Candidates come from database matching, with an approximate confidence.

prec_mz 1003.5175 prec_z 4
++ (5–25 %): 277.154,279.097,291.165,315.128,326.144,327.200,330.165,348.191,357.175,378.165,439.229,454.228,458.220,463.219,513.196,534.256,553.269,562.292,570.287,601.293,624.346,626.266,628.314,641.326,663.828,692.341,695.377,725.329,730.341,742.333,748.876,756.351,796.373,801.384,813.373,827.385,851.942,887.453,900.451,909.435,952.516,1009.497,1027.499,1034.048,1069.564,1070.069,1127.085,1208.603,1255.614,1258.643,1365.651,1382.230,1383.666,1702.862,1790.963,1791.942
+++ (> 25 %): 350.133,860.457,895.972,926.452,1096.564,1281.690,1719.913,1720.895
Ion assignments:
internal YL: 277.154
internal YD: 279.097
y3: 291.165
internal ANE: 315.128
internal PNN: 326.144
b4: 327.200
internal TLD: 330.165
internal AYL: 348.191
internal YDA: 350.133
internal ADAV: 357.175
internal VYD: 378.165
internal PNNL: 439.229
y4: 454.228
internal DAYL: 463.219
internal YDAY: 513.196
b6-NH3: 553.269
b6: 570.287
y5: 601.293
internal PNNLK[Carbamidomethyl]: 624.346
b7: 641.326
y6: 730.341
b8: 756.351
y7: 801.384
b9: 827.385
y15-NH3 2+: 851.942
y15 2+: 860.457
y16-NH3 2+: 887.453
y16 2+: 895.972
y8: 900.451
b10-NH3: 909.435
b10: 926.452
y17 2+: 952.516
b11-H2O: 1009.497
b11: 1027.499
y18 2+: 1034.048
y19 2+: 1069.564
y19 2+ iso1: 1070.069
y10: 1096.564
y20 2+: 1127.085
y21 2+: 1208.603
b13: 1255.614
y11: 1281.690
b15-H2O: 1365.651
b15: 1383.666
y15-NH3: 1702.862
y15: 1719.913
y16: 1790.963
Proposed sequence: AIAANEADAVTLDAGLVYDAYLAPNNLK[Carbamidomethyl]PVVAEFYGSK
Match confidence: very likely, 90%
PTMs: carbamidomethylation on K28
Monoisotopic mass: 4010.0313 Da
Mass error: +2.4 ppm
Intensity explained: 80%
Source protein: Serotransferrin (TF, P02787)
Protein positions: 70-107
Organism: Homo sapiens
Neutral mass: 4010.041 Da

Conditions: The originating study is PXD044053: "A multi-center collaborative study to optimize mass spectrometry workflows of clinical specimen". Species sampled: Homo sapiens. The digestion used trypsin. Dissociation method: HCD.